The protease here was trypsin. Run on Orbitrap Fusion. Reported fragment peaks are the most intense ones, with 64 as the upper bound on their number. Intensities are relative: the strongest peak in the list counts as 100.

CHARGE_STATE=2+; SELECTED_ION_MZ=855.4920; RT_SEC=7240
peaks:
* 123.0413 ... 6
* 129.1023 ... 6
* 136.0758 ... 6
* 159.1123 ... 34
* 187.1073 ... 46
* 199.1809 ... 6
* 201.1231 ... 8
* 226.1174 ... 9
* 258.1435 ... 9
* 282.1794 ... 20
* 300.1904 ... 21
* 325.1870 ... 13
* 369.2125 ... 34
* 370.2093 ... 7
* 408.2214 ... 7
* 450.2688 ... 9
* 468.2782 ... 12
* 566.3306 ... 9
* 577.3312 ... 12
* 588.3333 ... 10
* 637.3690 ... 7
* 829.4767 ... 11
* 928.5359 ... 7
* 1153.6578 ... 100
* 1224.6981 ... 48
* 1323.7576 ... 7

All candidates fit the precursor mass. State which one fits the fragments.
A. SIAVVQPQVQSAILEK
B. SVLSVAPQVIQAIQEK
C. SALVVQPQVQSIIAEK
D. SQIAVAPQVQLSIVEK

Option B.

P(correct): 99%
Marked peaks: y1-H2O = 129.1023, a2 = 159.1123, b2 = 187.1073, internal-LS = 201.1231, internal-PQ = 226.1174, y2-H2O = 258.1435, b3-H2O = 282.1794, b3 = 300.1904, internal-PQV = 325.1870, b4-H2O = 369.2125, b5-H2O = 468.2782, internal-PQVIQ = 566.3306, y10++ = 577.3312, y5 = 588.3333, internal-PQVIQA = 637.3690, y7 = 829.4767, y8 = 928.5359, y10 = 1153.6578, y11 = 1224.6981, y12 = 1323.7576